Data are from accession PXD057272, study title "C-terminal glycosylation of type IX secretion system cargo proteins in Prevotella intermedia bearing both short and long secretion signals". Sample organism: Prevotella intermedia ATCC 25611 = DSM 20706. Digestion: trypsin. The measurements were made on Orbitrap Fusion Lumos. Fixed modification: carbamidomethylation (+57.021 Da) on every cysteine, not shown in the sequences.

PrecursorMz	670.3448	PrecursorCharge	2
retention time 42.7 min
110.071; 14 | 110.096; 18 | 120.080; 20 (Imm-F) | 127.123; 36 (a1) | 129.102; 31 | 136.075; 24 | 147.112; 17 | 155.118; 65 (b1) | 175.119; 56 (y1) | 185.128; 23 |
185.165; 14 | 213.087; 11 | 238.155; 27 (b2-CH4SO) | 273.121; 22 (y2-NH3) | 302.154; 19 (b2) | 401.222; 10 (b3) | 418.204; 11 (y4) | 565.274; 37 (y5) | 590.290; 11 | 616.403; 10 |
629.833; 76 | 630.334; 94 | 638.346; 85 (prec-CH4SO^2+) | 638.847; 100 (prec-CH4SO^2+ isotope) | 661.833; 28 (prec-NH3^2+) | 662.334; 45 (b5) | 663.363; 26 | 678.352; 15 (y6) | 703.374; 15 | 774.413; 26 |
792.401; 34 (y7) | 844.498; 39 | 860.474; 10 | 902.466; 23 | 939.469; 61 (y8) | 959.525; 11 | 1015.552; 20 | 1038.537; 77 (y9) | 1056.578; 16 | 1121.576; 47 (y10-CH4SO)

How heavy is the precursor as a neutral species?
1338.675 Da, where the mass equals 2 times (m/z − 1.00728).

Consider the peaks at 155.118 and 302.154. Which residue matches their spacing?
The two peaks differ by 147.036; this matches methionine (M) with oxidation, residue mass 147.035.

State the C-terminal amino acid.
Arginine, R.

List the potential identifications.
[+26.0157]-KM[+15.9949]VFNIFGADR (highly likely)